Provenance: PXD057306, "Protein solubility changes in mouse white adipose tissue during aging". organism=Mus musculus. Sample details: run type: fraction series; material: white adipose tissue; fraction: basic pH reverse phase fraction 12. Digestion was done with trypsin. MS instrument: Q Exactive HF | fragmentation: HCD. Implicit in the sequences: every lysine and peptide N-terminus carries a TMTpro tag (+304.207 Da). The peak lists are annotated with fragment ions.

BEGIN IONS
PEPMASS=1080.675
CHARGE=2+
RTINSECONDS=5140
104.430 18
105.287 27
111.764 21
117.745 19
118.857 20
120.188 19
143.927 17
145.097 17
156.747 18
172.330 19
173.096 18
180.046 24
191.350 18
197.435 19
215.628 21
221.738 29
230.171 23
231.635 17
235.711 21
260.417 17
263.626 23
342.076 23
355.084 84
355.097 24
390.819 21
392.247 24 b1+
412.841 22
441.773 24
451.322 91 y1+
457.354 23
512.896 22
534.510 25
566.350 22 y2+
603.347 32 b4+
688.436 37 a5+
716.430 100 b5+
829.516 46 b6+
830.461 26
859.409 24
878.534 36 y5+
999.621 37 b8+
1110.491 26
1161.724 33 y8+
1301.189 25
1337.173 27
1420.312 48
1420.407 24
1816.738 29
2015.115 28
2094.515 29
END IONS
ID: SGPGLIGLGIIALQDK (confidence 0.99)
Molecular formula: C86[13C]14H172N20[15N]4O27 | Theoretical neutral mass: 2159.3175 Da | Bond coverage: 8 of 15 | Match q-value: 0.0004 | Precursor neutral mass: 2159.335 Da | Order not fixed by the main ion series: G2-G4, G7-L8, G9-I11, A12-Q14